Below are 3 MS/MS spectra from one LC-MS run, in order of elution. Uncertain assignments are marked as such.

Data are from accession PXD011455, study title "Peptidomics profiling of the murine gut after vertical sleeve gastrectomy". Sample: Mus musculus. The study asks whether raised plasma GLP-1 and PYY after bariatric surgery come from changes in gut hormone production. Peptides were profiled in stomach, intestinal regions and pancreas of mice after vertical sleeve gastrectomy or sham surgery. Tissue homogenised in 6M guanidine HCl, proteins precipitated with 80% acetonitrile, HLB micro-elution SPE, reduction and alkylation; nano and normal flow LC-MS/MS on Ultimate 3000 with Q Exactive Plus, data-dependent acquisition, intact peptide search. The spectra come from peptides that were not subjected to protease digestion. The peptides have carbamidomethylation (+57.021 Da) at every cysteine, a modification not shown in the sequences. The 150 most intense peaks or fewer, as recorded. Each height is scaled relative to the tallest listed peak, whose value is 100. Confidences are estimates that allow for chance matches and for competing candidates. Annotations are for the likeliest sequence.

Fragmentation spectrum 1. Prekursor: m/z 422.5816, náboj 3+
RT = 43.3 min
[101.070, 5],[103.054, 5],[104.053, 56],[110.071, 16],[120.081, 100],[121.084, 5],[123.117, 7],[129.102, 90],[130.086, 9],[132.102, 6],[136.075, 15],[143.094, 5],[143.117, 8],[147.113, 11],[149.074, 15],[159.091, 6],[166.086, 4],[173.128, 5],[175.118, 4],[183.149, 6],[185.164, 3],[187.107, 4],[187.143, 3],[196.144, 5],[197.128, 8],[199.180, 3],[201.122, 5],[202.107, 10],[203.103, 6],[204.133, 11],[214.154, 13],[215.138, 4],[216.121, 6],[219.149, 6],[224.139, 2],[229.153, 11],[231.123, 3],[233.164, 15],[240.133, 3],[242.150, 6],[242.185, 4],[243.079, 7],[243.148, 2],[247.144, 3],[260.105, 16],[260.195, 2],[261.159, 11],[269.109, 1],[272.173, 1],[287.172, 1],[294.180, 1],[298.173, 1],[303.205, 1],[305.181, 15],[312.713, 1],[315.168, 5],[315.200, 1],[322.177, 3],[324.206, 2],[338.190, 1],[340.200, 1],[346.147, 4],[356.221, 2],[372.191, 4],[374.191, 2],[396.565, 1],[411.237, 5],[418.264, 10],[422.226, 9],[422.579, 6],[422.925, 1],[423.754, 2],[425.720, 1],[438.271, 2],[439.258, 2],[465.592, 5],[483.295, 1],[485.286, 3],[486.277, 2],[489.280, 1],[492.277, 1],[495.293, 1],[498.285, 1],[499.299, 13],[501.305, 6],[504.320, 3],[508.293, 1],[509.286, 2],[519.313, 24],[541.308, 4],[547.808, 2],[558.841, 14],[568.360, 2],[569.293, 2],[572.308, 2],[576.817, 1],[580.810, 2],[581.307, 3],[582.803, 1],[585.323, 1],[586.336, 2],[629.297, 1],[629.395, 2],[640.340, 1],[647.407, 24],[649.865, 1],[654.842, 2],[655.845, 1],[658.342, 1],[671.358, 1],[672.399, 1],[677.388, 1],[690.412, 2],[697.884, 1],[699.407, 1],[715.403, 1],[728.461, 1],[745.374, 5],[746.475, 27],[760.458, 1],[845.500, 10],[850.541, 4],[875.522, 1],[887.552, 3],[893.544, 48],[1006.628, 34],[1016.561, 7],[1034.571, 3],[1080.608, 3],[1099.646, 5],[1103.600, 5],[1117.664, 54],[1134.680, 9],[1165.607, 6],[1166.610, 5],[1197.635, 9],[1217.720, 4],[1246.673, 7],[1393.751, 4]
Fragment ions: y1 = 147.11; y2 = 204.13; y3 = 305.18; y4 = 418.26; y5 = 519.31; y6 = 647.41; y6^2 = 324.21; y7 = 746.48; y8 = 893.54; y9 = 1006.63; y10 = 1134.68; b2 = 260.11; y1-H2O = 129.10; y1-NH3 = 130.09; y2-NH3 = 187.11; y3-H2O = 287.17; y4-NH3^2 = 201.12; y5-H2O = 501.31; y6-H2O = 629.40; y6-H2O^2 = 315.20; y7-H2O = 728.46; y8-H2O = 875.52; y8-H2O^2 = 438.27; y10-NH3 = 1117.66; y10-H2O^2 = 558.84; b2-NH3 = 243.08; p^3 = 422.58; int TL-CO = 187.14; int TL-H2O = 197.13; int QI-CO = 214.15; int TL = 215.14; int FV-CO = 219.15; int IF-CO = 233.16; int QI = 242.15; int FV = 247.14; int IF = 261.16; Q immonium = 101.07; M immonium = 104.05; F immonium = 120.08; F immonium+i = 121.08
Possible identities: {"MQIFVKTLTGK": "confident"}

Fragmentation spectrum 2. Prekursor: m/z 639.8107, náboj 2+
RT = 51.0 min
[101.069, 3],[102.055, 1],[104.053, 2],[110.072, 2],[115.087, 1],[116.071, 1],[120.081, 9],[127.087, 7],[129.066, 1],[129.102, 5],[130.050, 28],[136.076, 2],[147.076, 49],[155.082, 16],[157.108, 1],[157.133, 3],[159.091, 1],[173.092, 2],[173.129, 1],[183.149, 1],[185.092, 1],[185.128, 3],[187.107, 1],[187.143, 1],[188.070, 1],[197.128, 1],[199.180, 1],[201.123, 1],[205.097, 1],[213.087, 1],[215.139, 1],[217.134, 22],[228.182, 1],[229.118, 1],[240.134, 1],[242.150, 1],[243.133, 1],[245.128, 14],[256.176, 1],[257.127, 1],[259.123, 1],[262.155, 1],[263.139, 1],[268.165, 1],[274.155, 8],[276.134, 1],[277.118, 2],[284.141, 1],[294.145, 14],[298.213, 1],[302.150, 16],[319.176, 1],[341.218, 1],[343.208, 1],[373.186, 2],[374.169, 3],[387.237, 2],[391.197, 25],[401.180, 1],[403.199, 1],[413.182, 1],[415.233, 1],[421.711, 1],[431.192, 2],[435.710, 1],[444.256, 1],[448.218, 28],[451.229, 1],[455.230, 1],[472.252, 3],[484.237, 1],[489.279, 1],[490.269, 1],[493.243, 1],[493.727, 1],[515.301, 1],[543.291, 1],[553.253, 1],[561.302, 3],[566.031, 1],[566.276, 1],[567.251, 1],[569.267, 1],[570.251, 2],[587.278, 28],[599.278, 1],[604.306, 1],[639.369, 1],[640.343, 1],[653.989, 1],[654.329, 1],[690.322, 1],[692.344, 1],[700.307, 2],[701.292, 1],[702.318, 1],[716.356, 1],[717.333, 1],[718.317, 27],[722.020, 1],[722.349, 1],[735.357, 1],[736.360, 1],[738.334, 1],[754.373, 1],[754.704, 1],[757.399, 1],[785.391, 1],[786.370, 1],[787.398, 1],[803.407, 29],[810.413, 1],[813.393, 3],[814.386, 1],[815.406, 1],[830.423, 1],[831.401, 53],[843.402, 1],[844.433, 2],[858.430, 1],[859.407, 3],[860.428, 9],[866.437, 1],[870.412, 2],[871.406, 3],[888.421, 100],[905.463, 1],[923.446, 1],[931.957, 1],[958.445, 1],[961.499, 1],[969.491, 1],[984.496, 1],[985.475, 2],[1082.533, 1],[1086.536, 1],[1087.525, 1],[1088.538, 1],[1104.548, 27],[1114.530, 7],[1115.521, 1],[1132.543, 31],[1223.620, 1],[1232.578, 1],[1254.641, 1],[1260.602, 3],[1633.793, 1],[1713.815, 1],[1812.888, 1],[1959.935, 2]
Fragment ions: y1 = 147.08; y2 = 294.15; y3 = 391.20; y4 = 448.22; y5 = 561.30; y6 = 692.34; b2 = 256.18; b3 = 343.21; b4 = 472.25; b5 = 587.28; b6 = 718.32; b7 = 831.40; b8 = 888.42; b9 = 985.48; b9^2 = 493.24; b10 = 1132.54; y1-H2O = 129.07; y1-NH3 = 130.05; y2-H2O = 276.13; y2-NH3 = 277.12; y3-H2O = 373.19; y3-NH3 = 374.17; y4-NH3 = 431.19; b5-H2O = 569.27; b5-NH3 = 570.25; b6-H2O = 700.31; b6-NH3 = 701.29; b7-H2O = 813.39; b8-H2O = 870.41; b8-H2O^2 = 435.71; b9-H2O^2 = 484.24; b10-H2O = 1114.53; a2 = 228.18; a4 = 444.26; a6 = 690.32; a7 = 803.41; a8 = 860.43; a10 = 1104.55; int GP-CO = 127.09; int GP = 155.08; int VS = 187.11; int PF-CO = 217.13; int PF = 245.13; int LGP = 268.17; int GPF = 302.15; int LGPF = 415.23; Q immonium = 101.07; E immonium = 102.06; M immonium = 104.05; F immonium = 120.08
Possible identities: {"RVSEDMLGPFQ": "confident"}

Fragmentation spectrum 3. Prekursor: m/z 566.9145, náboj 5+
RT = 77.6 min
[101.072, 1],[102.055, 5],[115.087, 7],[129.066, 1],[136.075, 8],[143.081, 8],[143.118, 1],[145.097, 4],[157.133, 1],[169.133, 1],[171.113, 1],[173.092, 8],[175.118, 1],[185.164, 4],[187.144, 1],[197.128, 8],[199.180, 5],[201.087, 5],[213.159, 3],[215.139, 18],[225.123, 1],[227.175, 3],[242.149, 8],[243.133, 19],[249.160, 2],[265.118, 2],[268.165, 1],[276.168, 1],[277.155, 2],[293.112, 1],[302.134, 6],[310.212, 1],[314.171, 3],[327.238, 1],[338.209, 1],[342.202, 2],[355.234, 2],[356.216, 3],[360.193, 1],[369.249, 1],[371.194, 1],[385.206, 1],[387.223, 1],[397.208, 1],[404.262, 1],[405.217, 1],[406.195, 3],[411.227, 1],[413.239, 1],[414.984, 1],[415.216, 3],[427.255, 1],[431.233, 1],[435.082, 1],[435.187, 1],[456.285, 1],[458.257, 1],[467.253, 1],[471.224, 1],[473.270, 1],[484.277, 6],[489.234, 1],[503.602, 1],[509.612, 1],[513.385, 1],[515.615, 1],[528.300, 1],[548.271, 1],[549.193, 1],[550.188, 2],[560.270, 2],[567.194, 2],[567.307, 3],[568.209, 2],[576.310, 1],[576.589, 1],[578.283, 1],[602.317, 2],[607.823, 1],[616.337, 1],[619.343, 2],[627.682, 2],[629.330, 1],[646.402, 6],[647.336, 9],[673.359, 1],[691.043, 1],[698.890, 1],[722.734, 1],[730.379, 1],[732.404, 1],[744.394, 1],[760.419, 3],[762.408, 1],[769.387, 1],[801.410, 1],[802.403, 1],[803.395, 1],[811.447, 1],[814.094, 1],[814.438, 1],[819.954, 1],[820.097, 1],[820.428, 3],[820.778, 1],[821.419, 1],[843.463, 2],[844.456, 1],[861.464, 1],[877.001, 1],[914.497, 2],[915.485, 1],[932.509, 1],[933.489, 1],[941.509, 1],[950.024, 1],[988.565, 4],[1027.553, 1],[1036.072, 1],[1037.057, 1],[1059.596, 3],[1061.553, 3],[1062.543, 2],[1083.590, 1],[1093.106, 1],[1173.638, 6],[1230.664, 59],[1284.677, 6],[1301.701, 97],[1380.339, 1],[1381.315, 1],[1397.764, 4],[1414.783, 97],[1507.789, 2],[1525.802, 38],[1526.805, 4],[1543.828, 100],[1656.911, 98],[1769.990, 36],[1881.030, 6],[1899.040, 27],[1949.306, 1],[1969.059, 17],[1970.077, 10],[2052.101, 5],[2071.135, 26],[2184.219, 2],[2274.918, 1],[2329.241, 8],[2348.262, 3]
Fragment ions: y6 = 760.42; y7 = 861.46; y7^2 = 431.23; y8 = 932.51; y9 = 1061.55; y12^2 = 730.38; y20^2 = 1230.66; y20^3 = 820.78; b14 = 1656.91; b15 = 1769.99; b16 = 1899.04; b16^2 = 950.02; b18 = 2071.14; b18^2 = 1036.07; b18^3 = 691.04; y7-H2O = 843.46; y8-H2O = 914.50; y8-NH3 = 915.49; b14-H2O^2 = 819.95; b15-NH3^2 = 877.00; b16-H2O = 1881.03; b16-NH3^2 = 941.51; b18-NH3^2 = 1027.55; int EAT = 302.13; int LEA = 314.17; int RSQR = 528.30; Q immonium = 101.07; E immonium = 102.06
Possible identities: {"TGIVKKLQNFQNRELEATRSQRVD": "possible", "TIGVKKLQNFQNRELEATRSQRVD": "unlikely"}